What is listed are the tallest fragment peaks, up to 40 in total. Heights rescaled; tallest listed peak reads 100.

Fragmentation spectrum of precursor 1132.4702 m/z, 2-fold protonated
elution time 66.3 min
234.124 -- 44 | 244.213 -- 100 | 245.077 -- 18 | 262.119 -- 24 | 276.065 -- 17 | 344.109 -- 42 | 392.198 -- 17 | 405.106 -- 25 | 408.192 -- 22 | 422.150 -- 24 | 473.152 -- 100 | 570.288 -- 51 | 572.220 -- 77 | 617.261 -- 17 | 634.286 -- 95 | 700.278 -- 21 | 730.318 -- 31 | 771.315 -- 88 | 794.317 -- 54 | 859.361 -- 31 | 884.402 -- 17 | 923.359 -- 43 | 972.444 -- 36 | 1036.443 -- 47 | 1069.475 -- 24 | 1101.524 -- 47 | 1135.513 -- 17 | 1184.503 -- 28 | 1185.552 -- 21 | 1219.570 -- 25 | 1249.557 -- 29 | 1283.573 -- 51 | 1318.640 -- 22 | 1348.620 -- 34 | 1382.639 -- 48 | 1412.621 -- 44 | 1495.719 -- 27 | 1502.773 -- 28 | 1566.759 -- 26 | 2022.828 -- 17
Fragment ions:
y3 +NM[+15.9949]K	408.192
y5 +PE	634.286
y6 +C[+57.0215]	794.317
y7 +E	923.359
y8 +I	1036.443
y9 +V	1135.513
y10 +N	1249.557
y11 +Y	1412.621
b2 +NF	262.119
b3 +C[+57.0215]	422.150
y5-CH4SO	570.288
y5-NH3	617.261
y6-CH4SO	730.318
y7-CH4SO	859.361
y8-CH4SO	972.444
y10-CH4SO	1185.552
y11-CH4SO	1348.620
a2	234.124
internal C[+57.0215]DE	405.106
Rank 1: NFC[+57.0215]DESVYNVIEC[+57.0215]PENM[+15.9949]K
Confidence in the match: 0.99
Other candidates: -
PTMs: carbamidomethylation on C3, carbamidomethylation on C13 and oxidation on M17 | Precursor mass error: +1.2 ppm | Bonds covered: 10 of 17 | Source protein: Peptidase C1A papain C-terminal domain-containing protein (EHI_152220, C4LSR0) | Organism: Entamoeba histolytica | Observed mass: 2262.926 Da | Residues whose order the peaks leave open: N1-F2, D4-V7, P14-E15, N16-K18

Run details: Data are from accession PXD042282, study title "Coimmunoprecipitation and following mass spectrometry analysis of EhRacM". organism=Entamoeba histolytica HM-1:IMSS. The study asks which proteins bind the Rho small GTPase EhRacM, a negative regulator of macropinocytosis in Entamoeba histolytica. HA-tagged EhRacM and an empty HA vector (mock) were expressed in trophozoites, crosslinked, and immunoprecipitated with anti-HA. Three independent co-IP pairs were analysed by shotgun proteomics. The sample: strain: HM-1:IMSS; material: trophozoites; genotype: HA-EhRacM overexpression; treatment: DSP crosslinking; medium: BIS medium; extract: anti-HA co-immunoprecipitation eluate. Digested with trypsin. Acquisition was done on Orbitrap Fusion Lumos.